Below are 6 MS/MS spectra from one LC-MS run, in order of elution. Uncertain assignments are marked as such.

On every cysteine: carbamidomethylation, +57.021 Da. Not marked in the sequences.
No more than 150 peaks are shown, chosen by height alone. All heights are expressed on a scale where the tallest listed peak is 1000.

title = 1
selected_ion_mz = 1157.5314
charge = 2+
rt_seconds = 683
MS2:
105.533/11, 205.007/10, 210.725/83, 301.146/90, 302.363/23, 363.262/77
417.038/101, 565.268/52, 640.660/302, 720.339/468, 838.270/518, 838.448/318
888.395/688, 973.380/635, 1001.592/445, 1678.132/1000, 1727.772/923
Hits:
- ASAAASQPQQQEQTPAEEDTAR - about even
Peak labels: 301.146 b4; 888.395 y8; 1727.772 y15

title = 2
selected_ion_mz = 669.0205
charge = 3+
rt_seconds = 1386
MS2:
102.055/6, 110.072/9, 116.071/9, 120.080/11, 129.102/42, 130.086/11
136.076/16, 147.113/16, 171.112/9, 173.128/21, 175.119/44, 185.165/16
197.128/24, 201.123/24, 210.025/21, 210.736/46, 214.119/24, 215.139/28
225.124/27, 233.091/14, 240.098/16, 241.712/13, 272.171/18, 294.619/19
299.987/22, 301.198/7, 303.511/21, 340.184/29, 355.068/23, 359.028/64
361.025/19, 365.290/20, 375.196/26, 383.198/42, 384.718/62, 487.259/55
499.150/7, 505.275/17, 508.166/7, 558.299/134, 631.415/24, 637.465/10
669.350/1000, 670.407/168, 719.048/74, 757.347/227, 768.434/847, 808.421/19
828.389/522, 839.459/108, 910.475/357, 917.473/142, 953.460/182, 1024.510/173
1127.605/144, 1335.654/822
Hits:
- IADRDADPVAAAAPLASPQR - highly likely
Peak labels: 171.112 internal VA; 175.119 y1; 197.128 internal PV; 214.119 internal AAA; 383.198 y3-NH3; 384.718 y7++; 487.259 y4; 558.299 y5; 757.347 b7; 768.434 y7; 839.459 y8; 953.460 b9; 1024.510 b10

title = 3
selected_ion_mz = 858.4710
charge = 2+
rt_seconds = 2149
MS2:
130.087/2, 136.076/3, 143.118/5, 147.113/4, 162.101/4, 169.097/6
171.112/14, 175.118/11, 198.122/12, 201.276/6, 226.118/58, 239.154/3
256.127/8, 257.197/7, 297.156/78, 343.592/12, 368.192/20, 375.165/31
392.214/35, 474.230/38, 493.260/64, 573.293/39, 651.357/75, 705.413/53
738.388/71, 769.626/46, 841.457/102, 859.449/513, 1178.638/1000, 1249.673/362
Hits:
- AVAPQAPYNVVITGSTK - highly likely
Peak labels: 130.087 y1-NH3; 136.076 Imm-Y; 143.118 a2; 147.113 y1; 169.097 internal AP; 171.112 b2; 198.122 internal PQ-CO; 226.118 internal PQ; 297.156 internal APQ; 368.192 internal APQA; 375.165 internal PYN; 392.214 y4; 474.230 internal PYNV; 493.260 y5; 705.413 y7; 1178.638 y11; 1249.673 y12

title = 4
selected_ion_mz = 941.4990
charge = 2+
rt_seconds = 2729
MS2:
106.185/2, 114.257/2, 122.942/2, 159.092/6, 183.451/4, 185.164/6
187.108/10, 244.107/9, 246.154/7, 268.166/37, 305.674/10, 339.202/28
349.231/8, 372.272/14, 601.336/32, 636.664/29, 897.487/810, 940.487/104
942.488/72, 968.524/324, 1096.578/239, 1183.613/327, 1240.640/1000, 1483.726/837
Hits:
- VSVIGWGSQAPAQAQNLR - highly likely
Peak labels: 159.092 Imm-W; 187.108 b2; 244.107 internal GW; 268.166 b3-H2O; 601.336 y5; 897.487 y8; 968.524 y9; 1096.578 y10; 1183.613 y11; 1240.640 y12; 1483.726 y14

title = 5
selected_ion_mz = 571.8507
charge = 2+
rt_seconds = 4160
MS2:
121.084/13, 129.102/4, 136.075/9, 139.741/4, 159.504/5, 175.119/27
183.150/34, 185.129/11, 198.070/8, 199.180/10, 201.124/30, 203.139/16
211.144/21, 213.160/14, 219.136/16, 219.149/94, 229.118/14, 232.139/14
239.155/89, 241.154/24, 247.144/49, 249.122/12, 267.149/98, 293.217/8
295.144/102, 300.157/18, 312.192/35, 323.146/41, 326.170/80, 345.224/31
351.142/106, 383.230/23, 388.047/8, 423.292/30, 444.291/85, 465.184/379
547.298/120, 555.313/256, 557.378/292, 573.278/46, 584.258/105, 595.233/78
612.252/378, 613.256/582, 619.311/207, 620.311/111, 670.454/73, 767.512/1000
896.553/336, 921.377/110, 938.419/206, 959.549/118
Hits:
- VFEPILVIGR - almost certain
Peak labels: 175.119 y1; 219.149 a2; 232.139 y2; 247.144 b2; 345.224 y3; 444.291 y4; 557.378 y5; 670.454 y6; 767.512 y7; 896.553 y8

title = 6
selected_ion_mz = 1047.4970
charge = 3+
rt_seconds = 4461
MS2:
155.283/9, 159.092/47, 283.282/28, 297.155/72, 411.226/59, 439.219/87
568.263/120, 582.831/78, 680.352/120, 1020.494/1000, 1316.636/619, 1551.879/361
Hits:
- [-17.0265]-QLDVEVEGGGLKEDDAWPAQPQDAYGLEK - about even
Peak labels: 159.092 Imm-W; 297.155 internal PAQ; 439.219 b4; 568.263 b5; 680.352 y6; 1020.494 y9; 1316.636 y12

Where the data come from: The specimen is from Chlamydomonas reinhardtii. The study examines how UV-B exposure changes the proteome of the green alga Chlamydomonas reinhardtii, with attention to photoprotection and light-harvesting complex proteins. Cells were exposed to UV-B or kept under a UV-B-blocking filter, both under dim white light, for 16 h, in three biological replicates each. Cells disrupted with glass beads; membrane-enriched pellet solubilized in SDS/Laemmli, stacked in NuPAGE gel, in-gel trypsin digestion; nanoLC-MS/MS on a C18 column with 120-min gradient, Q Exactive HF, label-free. Recorded for this sample: material: cells, membrane-enriched pellet; treatment: UV-B; time: 16 h; medium: High Salt Medium. The proteins were cleaved with trypsin. The instrument was Q Exactive HF.